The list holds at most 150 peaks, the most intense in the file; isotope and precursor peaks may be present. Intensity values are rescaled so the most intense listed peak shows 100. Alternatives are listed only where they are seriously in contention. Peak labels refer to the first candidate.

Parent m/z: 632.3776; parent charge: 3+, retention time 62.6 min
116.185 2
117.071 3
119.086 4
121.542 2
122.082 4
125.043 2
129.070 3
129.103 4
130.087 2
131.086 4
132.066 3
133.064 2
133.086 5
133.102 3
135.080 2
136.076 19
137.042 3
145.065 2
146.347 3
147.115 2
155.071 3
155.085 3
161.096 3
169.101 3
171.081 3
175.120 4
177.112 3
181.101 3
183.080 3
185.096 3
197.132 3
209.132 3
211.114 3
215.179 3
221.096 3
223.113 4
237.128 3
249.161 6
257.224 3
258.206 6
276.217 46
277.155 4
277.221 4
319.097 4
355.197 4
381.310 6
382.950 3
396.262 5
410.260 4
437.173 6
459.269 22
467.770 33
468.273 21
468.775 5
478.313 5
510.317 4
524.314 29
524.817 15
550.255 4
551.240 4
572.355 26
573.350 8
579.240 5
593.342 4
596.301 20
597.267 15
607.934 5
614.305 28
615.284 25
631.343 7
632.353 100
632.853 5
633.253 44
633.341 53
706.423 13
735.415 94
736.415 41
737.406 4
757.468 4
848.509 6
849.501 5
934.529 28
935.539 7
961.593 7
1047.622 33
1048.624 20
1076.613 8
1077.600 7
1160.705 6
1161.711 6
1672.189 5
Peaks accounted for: [(175.120, "y1 +R"), (459.269, "y4 +NGL"), (572.355, "y5 +L"), (735.415, "y6 +Y"), (848.509, "y7 +I"), (961.593, "y8 +L"), (1076.613, "y9 +D"), (478.313, "b4"), (593.342, "b5 +D"), (706.423, "b6 +I"), (410.260, "b7++ +I"), (934.529, "b8 +D"), (467.770, "b8++"), (1047.622, "b9 +L"), (524.314, "b9++"), (1160.705, "b10 +I"), (249.161, "int(IY-CO)"), (277.155, "int(IY)"), (136.076, "imm Y"), (468.273, "b8++ isotope"), (468.775, "b8++ 2nd isotope"), (524.817, "b9++ isotope"), (736.415, "y6 isotope"), (935.539, "b8 isotope"), (1048.624, "b9 isotope"), (1161.711, "b10 isotope")]
First choice: KLVHDIIDLIYLNGLR
Certainty: secure, 99%
Formula: C88H147N23O23
Calculated mass: 1894.1040 Da
Error: +3.7 ppm
Bonds covered: 10 of 15
Organism: Homo sapiens
Neutral mass: 1894.111 Da

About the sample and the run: Sample: Homo sapiens. For digestion, trypsin was used. MS2 fragmentation method: HCD.